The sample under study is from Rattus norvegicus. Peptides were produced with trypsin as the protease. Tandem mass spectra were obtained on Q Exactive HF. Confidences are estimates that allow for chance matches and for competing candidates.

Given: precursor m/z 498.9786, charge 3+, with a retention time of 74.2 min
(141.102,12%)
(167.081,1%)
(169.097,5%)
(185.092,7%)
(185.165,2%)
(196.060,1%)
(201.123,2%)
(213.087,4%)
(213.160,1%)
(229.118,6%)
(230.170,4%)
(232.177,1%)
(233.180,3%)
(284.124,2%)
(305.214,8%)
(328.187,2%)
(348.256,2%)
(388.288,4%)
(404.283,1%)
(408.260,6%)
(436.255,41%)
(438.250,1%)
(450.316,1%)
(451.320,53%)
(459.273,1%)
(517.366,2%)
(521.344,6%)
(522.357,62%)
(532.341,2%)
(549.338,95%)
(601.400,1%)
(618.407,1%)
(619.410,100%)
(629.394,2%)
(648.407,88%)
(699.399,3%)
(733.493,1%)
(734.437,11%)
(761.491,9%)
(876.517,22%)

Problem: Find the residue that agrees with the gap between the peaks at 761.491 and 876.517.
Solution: Observed difference: 115.026. Matching residue: aspartate (D). Residue mass: 115.027.

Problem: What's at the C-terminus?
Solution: K, lysine.

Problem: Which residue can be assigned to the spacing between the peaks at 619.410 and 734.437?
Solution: With a residue mass of 115.027, aspartate (D) matches the gap of 115.027.

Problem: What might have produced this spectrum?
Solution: [+304.2071]-MLVIDPAK[+304.2071]
Reliability: 99%

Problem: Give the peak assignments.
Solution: 141.102 = internal-PA-CO, 169.097 = internal-PA, 185.092 = internal-DP-CO, 185.165 = internal-LV-CO, 201.123 = internal-ID-CO, 213.087 = internal-DP, 213.160 = internal-LV, 229.118 = internal-ID, 284.124 = internal-DPA, 305.214 = cleaved tag, 328.187 = internal-VID, 408.260 = a1, 436.255 = b1, 451.320 = y1, 521.344 = a2, 522.357 = y2, 549.338 = b2, 601.400 = y3-H2O, 619.410 = y3, 648.407 = b3, 733.493 = a4, 734.437 = y4, 761.491 = b4, 876.517 = b5